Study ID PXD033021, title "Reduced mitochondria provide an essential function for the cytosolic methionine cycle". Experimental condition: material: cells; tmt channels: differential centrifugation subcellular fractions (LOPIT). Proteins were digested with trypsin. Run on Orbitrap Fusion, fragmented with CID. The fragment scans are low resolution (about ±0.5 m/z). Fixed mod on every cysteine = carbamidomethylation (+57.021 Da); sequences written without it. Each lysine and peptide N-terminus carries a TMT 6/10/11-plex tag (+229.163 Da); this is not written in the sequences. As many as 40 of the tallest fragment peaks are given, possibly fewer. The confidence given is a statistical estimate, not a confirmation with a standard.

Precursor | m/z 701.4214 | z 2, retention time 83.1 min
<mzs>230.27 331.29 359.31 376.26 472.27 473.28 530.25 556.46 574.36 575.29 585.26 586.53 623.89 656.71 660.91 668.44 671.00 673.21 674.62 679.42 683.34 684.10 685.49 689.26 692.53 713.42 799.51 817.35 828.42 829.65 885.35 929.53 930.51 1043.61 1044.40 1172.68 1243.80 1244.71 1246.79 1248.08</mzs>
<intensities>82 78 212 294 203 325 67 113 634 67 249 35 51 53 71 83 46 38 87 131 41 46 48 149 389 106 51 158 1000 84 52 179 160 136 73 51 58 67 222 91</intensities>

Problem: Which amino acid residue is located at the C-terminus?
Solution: K, that is, lysine.

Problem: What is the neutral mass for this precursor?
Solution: 1400.828 Da, from (m/z − 1.00728) × 2.

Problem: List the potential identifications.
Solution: ELLQDTPK
Confidence: high, 99%
Also possible: none

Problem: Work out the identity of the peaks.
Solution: 828.42 is b5 | 574.36 is y3 | 692.53 is p-H2O++ | 473.28 is y2 | 376.26 is y1 | 585.26 is b3 | 359.31 is b1 or y1-NH3 | 472.27 is b2 | 929.53 is b6 | 930.51 is y6 | 817.35 is y5 | 689.26 is y4 | 1043.61 is y7 | 713.42 is b4 | 331.29 is a1 | 575.29 is y3 13C | 799.51 is y5-H2O | 685.49 is a4

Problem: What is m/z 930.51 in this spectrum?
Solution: Ion y6 is the peak at m/z 930.51: the last 6 residues (LQDTPK), charge 1+.

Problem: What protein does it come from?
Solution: Cathepsin L2 (PAPYR_2255, A0ABQ8URS4), residues 375 to 382.

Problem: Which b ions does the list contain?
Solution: b2, b3, b4, b5 and b6.